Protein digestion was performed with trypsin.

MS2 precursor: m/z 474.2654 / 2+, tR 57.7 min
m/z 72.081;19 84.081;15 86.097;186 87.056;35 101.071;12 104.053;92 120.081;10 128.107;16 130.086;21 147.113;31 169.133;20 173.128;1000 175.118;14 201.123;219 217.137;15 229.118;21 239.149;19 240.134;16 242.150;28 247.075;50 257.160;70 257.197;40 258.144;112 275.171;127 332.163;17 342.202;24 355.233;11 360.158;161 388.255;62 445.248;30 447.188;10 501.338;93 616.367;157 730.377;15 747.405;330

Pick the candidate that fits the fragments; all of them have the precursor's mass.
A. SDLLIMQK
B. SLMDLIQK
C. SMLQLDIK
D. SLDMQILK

B

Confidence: confident
Assignments: 147.113 is y1 | 275.171 is y2 | 388.255 is y3 | 501.338 is y4 | 616.367 is y5 | 747.405 is y6 | 201.123 is b2 | 332.163 is b3 | 447.188 is b4 | 130.086 is y1-NH3 | 257.160 is y2-H2O | 258.144 is y2-NH3 | 730.377 is y6-NH3 | 173.128 is a2 | 229.118 is int(DL) | 242.150 is int(IQ) | 247.075 is int(MD) | 342.202 is int(DLI) | 355.233 is int(LIQ) | 360.158 is int(LMD) | 84.081 is K-NH3 immonium | 86.097 is L/I immonium | 101.071 is Q immonium | 104.053 is M immonium